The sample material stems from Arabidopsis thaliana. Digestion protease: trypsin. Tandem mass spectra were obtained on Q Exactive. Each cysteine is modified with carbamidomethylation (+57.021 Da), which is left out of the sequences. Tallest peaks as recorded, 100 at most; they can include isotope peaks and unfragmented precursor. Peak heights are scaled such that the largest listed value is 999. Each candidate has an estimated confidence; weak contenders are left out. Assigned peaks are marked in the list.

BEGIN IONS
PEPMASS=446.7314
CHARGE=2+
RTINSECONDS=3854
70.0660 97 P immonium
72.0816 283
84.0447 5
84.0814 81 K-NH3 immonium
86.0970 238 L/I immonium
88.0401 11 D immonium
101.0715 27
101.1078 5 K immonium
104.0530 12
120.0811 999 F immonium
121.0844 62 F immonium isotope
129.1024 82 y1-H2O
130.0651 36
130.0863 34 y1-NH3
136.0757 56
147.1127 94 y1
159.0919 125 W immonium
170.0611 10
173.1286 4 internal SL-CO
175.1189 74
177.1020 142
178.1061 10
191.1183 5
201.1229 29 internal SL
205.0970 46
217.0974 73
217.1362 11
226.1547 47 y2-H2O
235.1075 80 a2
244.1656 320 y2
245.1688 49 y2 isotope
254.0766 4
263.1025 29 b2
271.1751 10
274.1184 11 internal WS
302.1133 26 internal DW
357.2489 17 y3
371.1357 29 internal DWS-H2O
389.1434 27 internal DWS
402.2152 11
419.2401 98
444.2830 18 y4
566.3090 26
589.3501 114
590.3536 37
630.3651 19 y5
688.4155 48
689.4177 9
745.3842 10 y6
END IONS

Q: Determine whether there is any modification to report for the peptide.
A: No, none.

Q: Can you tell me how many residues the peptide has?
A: Peptide length = 7 residues.

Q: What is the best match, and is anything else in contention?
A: FDWSLPK
Probability: 99%

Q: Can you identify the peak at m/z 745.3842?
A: For m/z 745.3842, the assignment is y6: the last 6 residues (DWSLPK), charge 1+.

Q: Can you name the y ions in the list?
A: y1, y2, y3, y4, y5 and y6.

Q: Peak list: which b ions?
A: b2.